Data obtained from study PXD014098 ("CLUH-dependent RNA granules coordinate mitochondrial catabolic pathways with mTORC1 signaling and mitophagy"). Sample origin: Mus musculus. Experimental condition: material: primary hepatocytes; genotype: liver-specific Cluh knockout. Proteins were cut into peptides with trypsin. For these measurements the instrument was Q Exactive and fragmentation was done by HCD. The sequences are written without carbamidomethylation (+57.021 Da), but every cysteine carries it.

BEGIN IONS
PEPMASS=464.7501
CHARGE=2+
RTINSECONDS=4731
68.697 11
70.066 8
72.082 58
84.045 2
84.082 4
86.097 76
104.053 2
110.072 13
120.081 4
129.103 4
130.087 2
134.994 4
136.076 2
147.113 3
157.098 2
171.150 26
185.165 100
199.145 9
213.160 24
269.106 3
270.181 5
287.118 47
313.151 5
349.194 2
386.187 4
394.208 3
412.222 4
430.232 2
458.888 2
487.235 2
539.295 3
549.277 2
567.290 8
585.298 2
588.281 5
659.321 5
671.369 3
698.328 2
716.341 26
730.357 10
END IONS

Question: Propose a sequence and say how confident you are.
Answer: LVGATTVHM (confidence 99%)

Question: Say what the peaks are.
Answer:
| m/z | ion |
|---|---|
| 287.118 | y2 |
| 386.187 | y3 |
| 487.235 | y4 |
| 588.281 | y5 |
| 659.321 | y6 |
| 716.341 | y7 |
| 213.160 | b2 |
| 270.181 | b3 |
| 269.106 | y2-H2O |
| 698.328 | y7-H2O |
| 185.165 | a2 |
| 129.103 | int(VG-CO) |
| 157.098 | int(VG) |
| 72.082 | immonium V |
| 86.097 | immonium L/I |
| 104.053 | immonium M |
| 110.072 | immonium H |